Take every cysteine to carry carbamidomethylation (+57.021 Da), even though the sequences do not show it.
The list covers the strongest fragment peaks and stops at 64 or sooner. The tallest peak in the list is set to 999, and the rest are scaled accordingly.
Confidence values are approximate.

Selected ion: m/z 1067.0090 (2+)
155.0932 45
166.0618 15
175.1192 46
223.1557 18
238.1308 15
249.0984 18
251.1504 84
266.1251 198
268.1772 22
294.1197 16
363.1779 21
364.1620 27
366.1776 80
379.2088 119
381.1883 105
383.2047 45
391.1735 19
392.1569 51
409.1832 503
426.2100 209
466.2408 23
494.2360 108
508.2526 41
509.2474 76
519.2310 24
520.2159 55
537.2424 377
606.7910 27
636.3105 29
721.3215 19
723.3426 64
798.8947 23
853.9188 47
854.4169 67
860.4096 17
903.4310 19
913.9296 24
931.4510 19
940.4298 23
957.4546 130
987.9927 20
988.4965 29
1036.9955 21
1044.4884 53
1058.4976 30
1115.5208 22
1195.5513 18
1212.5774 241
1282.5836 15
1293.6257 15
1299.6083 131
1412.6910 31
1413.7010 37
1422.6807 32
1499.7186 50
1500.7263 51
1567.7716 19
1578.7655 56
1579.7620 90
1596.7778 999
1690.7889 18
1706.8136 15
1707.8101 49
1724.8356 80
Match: (+43.01)-DLHQPSLSPASPHSQGFER
Chance of being right: 99%
Lower-ranked matches: none
Calculated mass: 2132.0035 Da | Mass error: -0.0 ppm | Protein's organism: Homo sapiens | Precursor neutral mass: 2132.003 Da | Residues whose order the peaks leave open: G16-E18
What each peak is: y1 (175.1192), int. LH-28 (223.1557), int. HQ-28 (238.1308), int. LH (251.1504), int. HQ (266.1251), int. HQP (363.1779), int. LHQ (379.2088), a3 (381.1883), b3-18 (391.1735), b3 (409.1832), y4 (508.2526), a4 (509.2474), b4-18 (519.2310), b4-17 (520.2159), b4 (537.2424), y11^2 (606.7910), y5 (636.3105), b6 (721.3215), y6 (723.3426), y15^2 (798.8947), y16-18^2 (853.9188), y16-17^2 (854.4169), y7 (860.4096), b8-18 (903.4310), y17^2 (931.4510), y8-17 (940.4298), y8 (957.4546), y18^2 (987.9927), y18^2 isotope (988.4965), y9 (1044.4884), precursor-17^2 (1058.4976), y10 (1115.5208), y11-17 (1195.5513), y11 (1212.5774), y12-17 (1282.5836), y12 (1299.6083), y13 (1412.6910), y13 isotope (1413.7010), y14 (1499.7186), y14 isotope (1500.7263), y15-18 (1578.7655), y15-17 (1579.7620), y15 (1596.7778), y16-18 (1706.8136), y16-17 (1707.8101), y16 (1724.8356)

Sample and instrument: Organism(s): Homo sapiens. Experimental condition: clinical group: histologically normal; time: adult; material: monocytes; extract: basic reversed-phase peptide fractionation; method: basic reversed-phase fractionation, LTQ Orbitrap Elite; fraction: 17. The proteins underwent trypsin digestion. The experiment used HCD for fragmentation.